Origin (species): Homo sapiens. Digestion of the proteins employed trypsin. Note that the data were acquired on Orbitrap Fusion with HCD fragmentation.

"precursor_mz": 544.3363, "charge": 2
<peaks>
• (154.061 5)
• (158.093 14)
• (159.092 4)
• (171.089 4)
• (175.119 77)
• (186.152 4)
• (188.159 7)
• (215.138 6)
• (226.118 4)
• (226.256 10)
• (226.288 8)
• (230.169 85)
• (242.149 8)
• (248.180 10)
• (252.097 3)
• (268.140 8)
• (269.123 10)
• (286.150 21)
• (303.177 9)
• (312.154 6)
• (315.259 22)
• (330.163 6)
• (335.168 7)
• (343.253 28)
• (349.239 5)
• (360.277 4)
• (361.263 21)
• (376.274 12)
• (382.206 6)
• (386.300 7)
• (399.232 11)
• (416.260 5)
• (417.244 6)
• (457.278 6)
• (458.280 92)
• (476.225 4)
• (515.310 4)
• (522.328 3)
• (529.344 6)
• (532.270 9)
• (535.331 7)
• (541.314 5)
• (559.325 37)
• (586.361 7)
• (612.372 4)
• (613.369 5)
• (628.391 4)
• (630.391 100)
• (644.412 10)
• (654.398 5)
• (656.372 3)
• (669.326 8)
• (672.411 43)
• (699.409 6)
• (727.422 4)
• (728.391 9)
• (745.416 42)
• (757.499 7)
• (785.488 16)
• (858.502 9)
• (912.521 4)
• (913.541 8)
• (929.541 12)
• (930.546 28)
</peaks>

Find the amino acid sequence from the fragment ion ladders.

A precursor at m/z 544.3363 with charge 2+ means a neutral mass of 1086.658 Da.

y ladder as read from the C-terminus, with water plus a proton (19.018) as the base:
y1 175.119: +156.101 = R
y2 303.177: +128.058 = Q
y3 416.260: +113.083 = L/I
y4 529.344: +113.084 = L/I
y5 630.391: +101.047 = T
y6 745.416: +115.025 = a gap consistent with D
Step from the last y ion to MH+: 342.25 = L/I with the terminal +229.16

b-ion series, N-terminus onward, starting at 1.007 (a proton):
b1 343.253: +342.246 = L/I with the terminal +229.16
b2 458.280: +115.027 = a gap consistent with D
b3 559.325: +101.045 = T
b4 672.411: +113.086 = L/I
b5 785.488: +113.077 = L/I
Subtract the last b ion from the whole peptide (MH+, less water): 284.17 = a gap that could be Q + R

These steps get as far as (tmt)-L<115.027>TLLQR, leaving the gaps open. Leu and Ile weigh the same, so both are written L.

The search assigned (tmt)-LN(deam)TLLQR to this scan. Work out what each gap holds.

115.027: N(deam), 115.027 by calculation
Calculated mass 1086.660 Da; observed 1086.658 Da.

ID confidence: near certain, 98%
Annotated peaks: 158.093 y1-NH3, 175.119 y1, 215.138 int. TL, 230.169 cleaved tag, 242.149 int. LQ, 286.150 y2-NH3, 303.177 y2, 312.154 int. N(deam)TL-H2O, 315.259 a1, 330.163 int. N(deam)TL, 343.253 b1, 399.232 y3-NH3, 416.260 y3, 458.280 b2, 529.344 y4, 535.331 p-H2O++, 541.314 b3-H2O, 559.325 b3, 613.369 y5-NH3, 630.391 y5, 644.412 a4, 654.398 b4-H2O, 672.411 b4, 728.391 y6-NH3, 745.416 y6, 757.499 a5, 785.488 b5